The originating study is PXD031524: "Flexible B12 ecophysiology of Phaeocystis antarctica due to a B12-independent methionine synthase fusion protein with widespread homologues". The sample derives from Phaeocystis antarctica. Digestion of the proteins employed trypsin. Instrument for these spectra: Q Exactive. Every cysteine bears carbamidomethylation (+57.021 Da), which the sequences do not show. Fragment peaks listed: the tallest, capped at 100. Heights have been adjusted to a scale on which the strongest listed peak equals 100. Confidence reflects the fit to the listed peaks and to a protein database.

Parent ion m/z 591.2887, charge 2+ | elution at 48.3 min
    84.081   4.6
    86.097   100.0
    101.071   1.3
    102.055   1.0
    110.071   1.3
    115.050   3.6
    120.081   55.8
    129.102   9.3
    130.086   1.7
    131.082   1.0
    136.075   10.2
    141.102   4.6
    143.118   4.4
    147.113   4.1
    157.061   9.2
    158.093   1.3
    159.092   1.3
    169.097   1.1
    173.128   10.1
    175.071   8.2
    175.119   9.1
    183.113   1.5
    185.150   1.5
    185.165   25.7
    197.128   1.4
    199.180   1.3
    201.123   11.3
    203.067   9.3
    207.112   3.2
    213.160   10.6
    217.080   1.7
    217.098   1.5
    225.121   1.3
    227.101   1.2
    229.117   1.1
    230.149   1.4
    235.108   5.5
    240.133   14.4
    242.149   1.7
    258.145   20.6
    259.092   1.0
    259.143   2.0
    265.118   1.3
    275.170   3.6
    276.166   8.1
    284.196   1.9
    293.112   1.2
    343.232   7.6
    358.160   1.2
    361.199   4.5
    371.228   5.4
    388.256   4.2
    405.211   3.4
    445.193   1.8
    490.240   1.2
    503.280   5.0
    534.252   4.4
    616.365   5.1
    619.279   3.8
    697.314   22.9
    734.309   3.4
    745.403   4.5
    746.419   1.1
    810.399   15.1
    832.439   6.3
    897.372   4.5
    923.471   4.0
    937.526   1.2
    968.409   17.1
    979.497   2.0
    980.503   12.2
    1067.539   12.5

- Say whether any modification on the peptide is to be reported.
  None.

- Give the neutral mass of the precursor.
  That works out to 1180.563 Da: (m/z − 1.00728) × 2.

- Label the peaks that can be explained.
  147.113 is y1 | 275.170 is y2 | 388.256 is y3 | 503.280 is y4 | 616.365 is y5 | 745.403 is y6 | 832.439 is y7 | 979.497 is y8 | 203.067 is b2 | 129.102 is y1-H2O | 130.086 is y1-NH3 | 258.145 is y2-NH3 | 371.228 is y3-NH3 | 175.071 is a2 | 207.112 is int(FS-CO) | 217.080 is int(SE) | 217.098 is int(FS-H2O) | 229.117 is int(ID) | 235.108 is int(FS) | 242.149 is int(LQ) | 358.160 is int(EID) | 445.193 is int(SEID) | 84.081 is imm(K-NH3) | 86.097 is imm(L/I) | 101.071 is imm(Q) | 102.055 is imm(E) | 120.081 is imm(F)

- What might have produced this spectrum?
  SDFSEIDLQK, near certain, 99%
Apparently also in the isolation window: ISGLIYEETR/2 at m/z 590.81, with 175.119 is y1 | 201.123 is b2 | 276.166 is y2 | 405.211 is y3 | 534.252 is y4 | 697.314 is y5 | 810.399 is y6 | 980.503 is y8 | 1067.539 is y9